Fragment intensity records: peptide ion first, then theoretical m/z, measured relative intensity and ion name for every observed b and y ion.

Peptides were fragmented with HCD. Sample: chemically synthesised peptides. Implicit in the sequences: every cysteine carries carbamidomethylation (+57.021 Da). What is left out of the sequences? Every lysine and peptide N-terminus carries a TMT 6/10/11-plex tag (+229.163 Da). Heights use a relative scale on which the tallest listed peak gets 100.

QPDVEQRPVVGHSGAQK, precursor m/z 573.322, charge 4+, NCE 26
252.671:5 [y2++]
288.189:3 [y3++]
358.229:18 [b1+]
360.216:7 [y5++]
376.276:31 [y1+]
403.570:1 [y10+++]
428.746:5 [y6++]
457.256:2 [y7++]
498.290:12 [y12+++]
504.334:31 [y2+]
506.790:2 [y8++]
524.621:15 [b12+++]
541.793:10 [b7++]
553.632:17 [b13+++]
570.308:28 [b3+]
572.639:21 [b14+++]
574.327:18 [y14+++]
575.371:15 [y3+]
590.320:1 [b8++]
596.318:10 [b15+++]
604.851:8 [y10++]
632.393:40 [y4+]
639.004:8 [b16+++]
639.854:7 [b9++]
645.020:8 [y16+++]
669.377:6 [b4+]
689.388:12 [b10++]
717.899:100 [b11++]
719.425:41 [y5+]
786.428:29 [b12++]
798.419:16 [b5+]
811.452:1 [y13++]
858.455:2 [b14++]
893.974:2 [b15++]
913.505:1 [y7+]
926.478:1 [b6+]
967.026:6 [y16++]

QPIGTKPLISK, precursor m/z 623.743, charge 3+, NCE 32
358.229:66 [b1+]
376.276:7 [y1+]
455.282:1 [b2+]
463.308:16 [y2+]
542.350:36 [b6++]
568.366:4 [b3+]
572.397:6 [y6++]
576.392:9 [y3+]
622.921:3 [y7++]
625.387:1 [b4+]
647.418:10 [b8++]
651.431:14 [y8++]
689.476:3 [y4+]
703.960:9 [b9++]
707.974:4 [y9++]
747.476:4 [b10++]
756.500:100 [y10++]
786.529:27 [y5+]

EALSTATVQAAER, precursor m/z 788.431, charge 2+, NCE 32
175.119:93 [y1+]
304.162:6 [y2+]
359.213:100 [b1+]
375.199:9 [y3+]
430.250:86 [b2+]
446.236:14 [y4+]
543.334:72 [b3+]
574.294:13 [y5+]
630.366:33 [b4+]
673.363:12 [y6+]
731.414:25 [b5+]
774.410:20 [y7+]
802.451:33 [b6+]
845.448:26 [y8+]
903.498:41 [b7+]
946.495:31 [y9+]
1002.567:21 [b8+]
1033.527:71 [y10+]
1130.625:18 [b9+]
1146.611:38 [y11+]
1201.663:12 [b10+]
1217.648:61 [y12+]
1272.700:8 [b11+]
1401.742:20 [b12+]

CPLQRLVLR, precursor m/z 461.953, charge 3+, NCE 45
175.119:55 [y1+]
288.203:9 [y2+]
387.271:10 [y3+]
390.201:100 [b1+]
392.761:1 [y6++]
442.752:23 [b5++]
487.254:5 [b2+]
497.830:7 [y8++]
499.294:4 [b6++]
500.355:15 [y4+]
548.829:1 [b7++]
600.338:14 [b3+]
728.396:5 [b4+]
994.652:1 [y8+]

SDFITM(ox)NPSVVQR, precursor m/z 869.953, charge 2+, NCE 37
175.119:47 [y1+]
303.178:7 [y2+]
317.202:17 [b1+]
432.229:100 [b2+]
501.314:7 [y4+]
579.298:52 [b3+]
588.346:2 [y5+]
685.399:24 [y6+]
692.382:38 [b4+]
793.429:22 [b5+]
799.442:14 [y7+]
940.465:7 [b6+]
946.477:2 [y8+]
1047.525:2 [y9+]
1054.508:5 [b7+]